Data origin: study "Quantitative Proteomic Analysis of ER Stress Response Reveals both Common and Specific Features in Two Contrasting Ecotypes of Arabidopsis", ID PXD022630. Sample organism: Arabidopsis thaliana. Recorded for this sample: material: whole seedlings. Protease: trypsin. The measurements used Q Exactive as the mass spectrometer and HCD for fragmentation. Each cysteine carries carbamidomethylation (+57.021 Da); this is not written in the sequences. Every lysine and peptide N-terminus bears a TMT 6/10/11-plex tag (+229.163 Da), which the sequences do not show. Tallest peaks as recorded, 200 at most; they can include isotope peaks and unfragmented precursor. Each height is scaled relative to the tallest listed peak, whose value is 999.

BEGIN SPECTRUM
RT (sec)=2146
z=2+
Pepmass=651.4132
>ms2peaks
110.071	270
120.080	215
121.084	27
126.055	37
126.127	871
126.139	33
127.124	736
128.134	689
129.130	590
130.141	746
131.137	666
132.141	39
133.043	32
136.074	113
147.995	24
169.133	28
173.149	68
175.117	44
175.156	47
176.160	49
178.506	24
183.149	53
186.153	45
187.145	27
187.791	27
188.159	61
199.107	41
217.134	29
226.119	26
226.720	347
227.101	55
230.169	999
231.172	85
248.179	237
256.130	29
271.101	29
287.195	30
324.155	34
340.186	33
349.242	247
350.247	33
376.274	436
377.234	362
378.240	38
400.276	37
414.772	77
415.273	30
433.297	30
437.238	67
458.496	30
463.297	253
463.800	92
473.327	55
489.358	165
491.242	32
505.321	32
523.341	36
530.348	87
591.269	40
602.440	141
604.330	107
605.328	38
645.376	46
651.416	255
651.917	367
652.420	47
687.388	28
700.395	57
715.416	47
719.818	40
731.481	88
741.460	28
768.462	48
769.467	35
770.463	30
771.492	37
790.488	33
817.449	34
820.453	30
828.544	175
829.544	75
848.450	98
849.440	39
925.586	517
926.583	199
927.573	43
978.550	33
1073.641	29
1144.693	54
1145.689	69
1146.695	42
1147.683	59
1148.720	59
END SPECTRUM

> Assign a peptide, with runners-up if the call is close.
#1 FPPELLK - secure

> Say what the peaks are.
imm F (120.080), imm F isotope (121.084), reporter (126.127), reporter (127.124), reporter (128.134), reporter (129.130), reporter (130.141), reporter (131.137), reporter isotope (132.141), tag ion (230.169), tag ion isotope (231.172), PPE internal (324.155), PEL internal (340.186), a1 (349.242), a1 isotope (350.247), y1 (376.274), b1 (377.234), b1 isotope (378.240), y5^2+ (414.772), y5^2+ isotope (415.273), PPEL internal (437.238), y6^2+ (463.297), y6^2+ isotope (463.800), y2 (489.358), y3 (602.440), prec^2+ (651.416), prec^2+ isotope (651.917), prec^2+ 2nd isotope (652.420), y4 (731.481), y5 (828.544), y5 isotope (829.544), y6 (925.586), y6 isotope (926.583), y6 2nd isotope (927.573)

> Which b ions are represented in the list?
b1.

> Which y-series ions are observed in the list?
y1, y2, y3, y4, y5 and y6.

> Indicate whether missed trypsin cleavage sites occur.
None present.